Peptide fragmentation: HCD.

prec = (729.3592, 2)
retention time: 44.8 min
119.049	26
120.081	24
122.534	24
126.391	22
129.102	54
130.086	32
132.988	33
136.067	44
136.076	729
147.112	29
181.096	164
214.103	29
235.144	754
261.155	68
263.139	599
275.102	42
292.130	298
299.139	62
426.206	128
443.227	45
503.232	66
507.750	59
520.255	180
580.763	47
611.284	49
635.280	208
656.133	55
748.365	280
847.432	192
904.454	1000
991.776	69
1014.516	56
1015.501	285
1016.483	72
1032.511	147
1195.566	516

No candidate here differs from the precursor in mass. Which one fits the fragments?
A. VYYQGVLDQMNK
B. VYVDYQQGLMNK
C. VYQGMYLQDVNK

Final answer: A, VYYQGVLDQMNK.

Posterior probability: 99%
Annotated peaks: 129.10 y1-H2O; 130.09 y1-NH3; 136.08 immonium Y; 147.11 y1; 235.14 a2; 261.16 y2; 263.14 b2; 292.13 int(YQ); 426.21 b3; 503.23 y4-NH3; 507.75 y9-H2O 2+; 520.26 y4; 611.28 b5; 635.28 y5; 748.37 y6; 847.43 y7; 904.45 y8; 1032.51 y9; 1195.57 y10